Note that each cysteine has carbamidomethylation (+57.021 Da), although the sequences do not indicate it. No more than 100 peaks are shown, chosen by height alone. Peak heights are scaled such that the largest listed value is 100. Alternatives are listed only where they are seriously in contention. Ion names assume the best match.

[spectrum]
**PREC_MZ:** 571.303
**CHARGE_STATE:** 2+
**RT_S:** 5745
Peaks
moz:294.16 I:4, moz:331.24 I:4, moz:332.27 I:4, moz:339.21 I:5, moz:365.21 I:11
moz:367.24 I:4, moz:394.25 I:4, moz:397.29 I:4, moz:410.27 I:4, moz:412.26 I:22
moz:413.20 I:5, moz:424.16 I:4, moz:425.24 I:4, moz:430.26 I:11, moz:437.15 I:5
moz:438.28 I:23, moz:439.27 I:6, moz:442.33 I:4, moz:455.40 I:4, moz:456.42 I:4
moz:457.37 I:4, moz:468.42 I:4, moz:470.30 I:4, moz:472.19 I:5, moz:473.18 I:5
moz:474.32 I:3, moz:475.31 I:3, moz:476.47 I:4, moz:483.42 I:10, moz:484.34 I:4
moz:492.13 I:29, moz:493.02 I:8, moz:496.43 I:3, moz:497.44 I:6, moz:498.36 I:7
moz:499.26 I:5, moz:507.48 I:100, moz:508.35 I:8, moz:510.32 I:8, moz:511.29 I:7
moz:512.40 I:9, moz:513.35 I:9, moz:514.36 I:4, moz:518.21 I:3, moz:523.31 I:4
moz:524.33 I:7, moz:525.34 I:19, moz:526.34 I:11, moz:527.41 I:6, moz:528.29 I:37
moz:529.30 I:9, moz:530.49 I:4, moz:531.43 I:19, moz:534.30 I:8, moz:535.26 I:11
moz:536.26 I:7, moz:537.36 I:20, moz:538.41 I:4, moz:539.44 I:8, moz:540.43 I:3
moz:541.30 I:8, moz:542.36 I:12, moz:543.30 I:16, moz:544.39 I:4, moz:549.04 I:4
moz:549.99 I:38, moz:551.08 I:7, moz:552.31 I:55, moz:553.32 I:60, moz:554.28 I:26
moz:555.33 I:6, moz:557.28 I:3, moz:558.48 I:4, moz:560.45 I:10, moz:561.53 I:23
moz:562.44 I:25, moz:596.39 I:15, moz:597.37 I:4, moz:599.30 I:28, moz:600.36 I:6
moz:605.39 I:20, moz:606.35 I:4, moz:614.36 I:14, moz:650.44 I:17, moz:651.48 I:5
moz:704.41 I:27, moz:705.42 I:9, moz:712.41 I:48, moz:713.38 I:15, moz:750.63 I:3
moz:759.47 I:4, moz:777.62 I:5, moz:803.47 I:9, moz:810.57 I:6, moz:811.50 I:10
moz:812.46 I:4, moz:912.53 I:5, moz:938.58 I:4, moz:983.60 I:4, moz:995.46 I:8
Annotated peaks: 294.16 y2; 331.24 b4; 365.21 y3; 412.26 b5-18; 413.20 b5-18 13C; 430.26 b5; 525.34 b6-18; 528.29 y4; 529.30 y4 13C; 543.30 b6; 544.39 b6 13C; 562.44 prec-18^2; 596.39 b7-18; 597.37 b7-18 13C; 599.30 y5; 600.36 y5 13C; 614.36 b7; 712.41 y6; 713.38 y6 13C; 759.47 b8-18; 811.50 y7; 812.46 y7 13C; 912.53 y8; 983.60 y9; 995.46 b10
Shortlist:
- SAATVLAYAM(+15.99)K	very likely
Elemental formula: C50H84N12O16S; Bond coverage: 9 of 10; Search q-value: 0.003; From protein: Protein phosphatase Slingshot homolog 3 (SSH3, Q8TE77); Observed mass: 1140.591 Da; Residues the ladder does not order: S1-A2

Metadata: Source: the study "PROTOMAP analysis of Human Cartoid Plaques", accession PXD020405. Biological source: Homo sapiens. Sample details: material: carotid atherosclerotic plaque tissue; clinical group: carotid atherosclerosis; method: SDS-PAGE in-gel tryptic digest, label-free LC-MS/MS; fraction: gel band 6. The proteins had been digested by trypsin. Fragmented by CID. Fragments were measured at unit resolution, so match them within 0.5 m/z.